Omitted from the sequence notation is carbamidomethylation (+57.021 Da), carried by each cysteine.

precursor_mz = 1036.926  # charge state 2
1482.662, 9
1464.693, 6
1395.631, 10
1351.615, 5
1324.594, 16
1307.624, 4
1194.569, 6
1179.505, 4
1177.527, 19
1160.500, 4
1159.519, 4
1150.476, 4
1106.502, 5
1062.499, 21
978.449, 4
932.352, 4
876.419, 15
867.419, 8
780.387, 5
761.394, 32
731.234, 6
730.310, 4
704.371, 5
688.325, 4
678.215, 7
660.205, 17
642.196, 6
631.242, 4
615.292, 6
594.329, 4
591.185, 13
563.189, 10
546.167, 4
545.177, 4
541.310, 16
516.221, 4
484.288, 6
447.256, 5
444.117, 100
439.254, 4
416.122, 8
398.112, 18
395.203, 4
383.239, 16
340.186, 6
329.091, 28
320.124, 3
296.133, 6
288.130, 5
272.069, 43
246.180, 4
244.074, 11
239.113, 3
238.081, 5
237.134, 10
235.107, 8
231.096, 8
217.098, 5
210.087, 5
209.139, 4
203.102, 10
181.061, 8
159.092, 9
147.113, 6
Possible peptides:
1. (-17.03)-QCGDFSAFDWDGYGTHVK, probability 99%
Modifications: cyclisation to pyroglutamate on the N-terminus | Theoretical neutral mass: 2071.8370 Da | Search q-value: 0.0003 | Measured neutral mass: 2071.837 Da | Residues whose order the peaks leave open: Q1-C2
Peak annotations:
- 444.117: b4
- 272.069: b2
- 761.394: y7
- 329.091: b3
- 1062.499: y9
- 1177.527: y10
- 660.205: b6-H2O
- 541.310: y5
- 1324.594: y11
- 383.239: y3
- 876.419: y8
- 591.185: b5
- 244.074: a2
- 237.134: int(HV)
- 1395.631: y12
- 563.189: a5
- 159.092: immonium W
- 1482.662: y13
- 416.122: a4
- 235.107: int(FS)
- 678.215: b6
- 484.288: y4
- 147.113: y1
- 296.133: int(GTH)
- 217.098: int(FS-H2O)
- 704.371: y6
- 246.180: y2
- 209.139: int(HV-CO)
- 1159.519: y10-H2O
- 395.203: int(GTHV)
- 1160.500: y10-NH3
- 320.124: int(GDF)
- 239.113: int(TH)

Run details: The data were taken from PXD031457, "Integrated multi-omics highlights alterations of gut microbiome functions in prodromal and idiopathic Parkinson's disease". Conditions of this sample: organism: human gut metagenome; material: feces. Protease for the digest: trypsin. Data were collected on Q Exactive HF.